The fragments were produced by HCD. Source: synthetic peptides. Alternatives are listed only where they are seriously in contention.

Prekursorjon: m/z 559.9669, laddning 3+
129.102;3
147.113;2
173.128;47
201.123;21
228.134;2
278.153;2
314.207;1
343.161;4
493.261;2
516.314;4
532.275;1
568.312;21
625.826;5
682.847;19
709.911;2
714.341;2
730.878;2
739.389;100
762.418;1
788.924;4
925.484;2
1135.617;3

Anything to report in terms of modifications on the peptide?
No.

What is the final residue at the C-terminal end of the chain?
Lysine, K.

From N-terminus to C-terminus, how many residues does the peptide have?
The peptide has 14 residues.

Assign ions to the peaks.
y_1-H2O 129.10; y_1 147.11; a_2 173.13; b_2 201.12; internal IN 228.13; y_2 278.15; b_3 314.21; internal IND 343.16; y_12(3+) 493.26; y_9(2+) 568.31; y_10(2+) 625.83; y_11(2+) 682.85; y_12-NH3(2+) 730.88; y_12(2+) 739.39; y_6 762.42; y_13(2+) 788.92; y_7 925.48; y_9 1135.62

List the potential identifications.
TVINDPLYKENIMK
Estimated probability: 0.99